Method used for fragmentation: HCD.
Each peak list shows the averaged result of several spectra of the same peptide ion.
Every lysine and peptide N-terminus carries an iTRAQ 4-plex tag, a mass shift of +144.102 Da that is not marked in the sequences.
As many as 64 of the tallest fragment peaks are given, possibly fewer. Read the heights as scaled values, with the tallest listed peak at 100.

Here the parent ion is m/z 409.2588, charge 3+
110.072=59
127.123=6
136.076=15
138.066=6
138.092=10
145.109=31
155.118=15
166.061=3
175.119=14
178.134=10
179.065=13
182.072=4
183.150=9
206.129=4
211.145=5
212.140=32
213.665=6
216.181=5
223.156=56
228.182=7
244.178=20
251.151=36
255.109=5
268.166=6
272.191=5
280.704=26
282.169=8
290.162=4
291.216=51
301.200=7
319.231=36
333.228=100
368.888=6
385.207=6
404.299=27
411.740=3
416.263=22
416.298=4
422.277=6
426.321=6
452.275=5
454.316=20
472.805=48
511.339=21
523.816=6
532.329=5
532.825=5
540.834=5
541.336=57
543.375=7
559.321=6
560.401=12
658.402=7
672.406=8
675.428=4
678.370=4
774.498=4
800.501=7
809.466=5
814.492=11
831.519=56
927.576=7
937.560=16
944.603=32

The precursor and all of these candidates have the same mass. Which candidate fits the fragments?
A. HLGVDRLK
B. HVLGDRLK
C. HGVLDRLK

Option A, HLGVDRLK. Matched b and y ions per candidate: 13 for A, 9 for B and 9 for C.

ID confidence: 99%
Fragment annotation: {"imm. H": 110.072, "intact tag": 145.109, "y3-NH3++": 272.191, "y3++": 280.704, "b1": 282.169, "y1": 291.216, "int. LGVD": 385.207, "y2": 404.299, "b6++": 411.740, "y6++": 416.263, "b3": 452.275, "y7++": 472.805, "y3-NH3": 543.375, "y3": 560.401, "y4-NH3": 658.402, "y4": 675.428, "y5": 774.498, "y6-NH3": 814.492, "y6": 831.519, "y7-NH3": 927.576, "y7": 944.603}